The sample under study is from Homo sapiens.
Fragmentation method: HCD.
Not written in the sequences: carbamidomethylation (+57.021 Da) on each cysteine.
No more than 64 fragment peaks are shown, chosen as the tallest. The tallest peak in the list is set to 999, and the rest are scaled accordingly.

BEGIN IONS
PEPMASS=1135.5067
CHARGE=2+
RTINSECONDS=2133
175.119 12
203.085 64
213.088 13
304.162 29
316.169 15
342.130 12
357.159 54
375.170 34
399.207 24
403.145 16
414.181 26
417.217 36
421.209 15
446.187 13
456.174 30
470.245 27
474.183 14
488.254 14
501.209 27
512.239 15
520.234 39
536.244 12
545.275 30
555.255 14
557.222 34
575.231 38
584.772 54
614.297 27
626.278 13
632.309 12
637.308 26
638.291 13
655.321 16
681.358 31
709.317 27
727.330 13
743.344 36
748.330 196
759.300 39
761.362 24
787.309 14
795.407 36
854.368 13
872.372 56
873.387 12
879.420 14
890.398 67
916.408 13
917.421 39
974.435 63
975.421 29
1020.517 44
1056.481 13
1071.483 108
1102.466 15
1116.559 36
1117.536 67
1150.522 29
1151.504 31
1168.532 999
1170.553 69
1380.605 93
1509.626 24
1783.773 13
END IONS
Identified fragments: 1168.532 [y10]; 748.330 [y6]; 1071.483 [y9]; 1380.605 [y12]; 890.398 [b9]; 203.085 [b2]; 974.435 [y8]; 584.772 [y10++]; 520.234 [y4]; 743.344 [b8-H2O]; 417.217 [b4]; 1151.504 [y10-NH3]; 545.275 [b6]; 1150.522 [y10-H2O]; 304.162 [y2]; 470.245 [b5-H2O]; 614.297 [b7-H2O]; 399.207 [b4-H2O]; 403.145 [internal GSEE]; 316.169 [b3]; 1102.466 [b11]; 421.209 [internal PPPE]; 488.254 [b5]; 854.368 [y15-H2O++]; 213.088 [internal PD]; 342.130 [internal EPD]; 632.309 [b7]; 175.119 [y1]
Peptide call: MAITAGSEEPDPPPEPMSEER (0.99)
Chemical formula: C94H148N24O37S2
Calculated mass: 2268.9879 Da
Cleavages seen: 14 of 20
Protein: Hsp70-binding protein 1 (HSPBP1, Q9NZL4)
Protein positions: 51-71
Observed mass: 2268.999 Da